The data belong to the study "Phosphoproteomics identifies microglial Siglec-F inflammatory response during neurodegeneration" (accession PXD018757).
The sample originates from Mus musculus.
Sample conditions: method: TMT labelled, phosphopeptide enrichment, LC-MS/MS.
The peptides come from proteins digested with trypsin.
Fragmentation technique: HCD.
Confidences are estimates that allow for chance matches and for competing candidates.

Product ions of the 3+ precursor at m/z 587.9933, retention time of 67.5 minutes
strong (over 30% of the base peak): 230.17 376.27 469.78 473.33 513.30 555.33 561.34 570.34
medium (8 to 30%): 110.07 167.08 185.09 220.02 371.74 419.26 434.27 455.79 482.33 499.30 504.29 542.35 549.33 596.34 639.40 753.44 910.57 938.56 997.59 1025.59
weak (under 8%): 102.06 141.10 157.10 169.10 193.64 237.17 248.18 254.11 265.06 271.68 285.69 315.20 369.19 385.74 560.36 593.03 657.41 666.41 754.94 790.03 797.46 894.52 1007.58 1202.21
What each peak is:
* 376.27 = y1 +K[+229.1629]
* 473.33 = y2 +P
* 237.17 = y2²⁺
* 369.19 = y4²⁺ +PS[+79.9663]
* 193.64 = b1²⁺ +[+229.1629]-R
* 385.74 = b5²⁺
* 434.27 = b6²⁺ +P
* 938.56 = b7 +A
* 469.78 = b7²⁺
* 1025.59 = b8 +S
* 513.30 = b8²⁺
* 542.35 = y3-H3PO4
* 271.68 = y3-H3PO4²⁺
* 639.40 = y4-H3PO4
* 797.46 = y6-H3PO4
* 894.52 = y7-H3PO4
* 482.33 = b2-NH3
* 666.41 = b4-NH3
* 753.44 = b5-NH3
* 1007.58 = b8-H2O
* 504.29 = b8-H2O²⁺
* 596.34 = b10-H3PO4²⁺
* 910.57 = a7
* 997.59 = a8
* 555.33 = precursor-H3PO4³⁺
* 141.10 = int. PA-CO
* 157.10 = int. PS-CO
* 167.08 = int. PS-H2O
* 169.10 = int. PA
* 185.09 = int. PS
* 265.06 = int. PS[+79.9663]
* 230.17 = whole tag
Proposed peptides:
- [+229.1629]-RLPSSPASPS[+79.9663]PK[+229.1629], probability 0.95
Molecular formula: C69[13C]8H131N18[15N]2O24P
Theoretical neutral mass: 1760.9592 Da
Bond coverage: 7 of 11
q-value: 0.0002
Protein: Band 4.1-like protein 1 (Epb41l1, Q9Z2H5)
Protein's organism: Mus musculus
Neutral mass: 1760.958 Da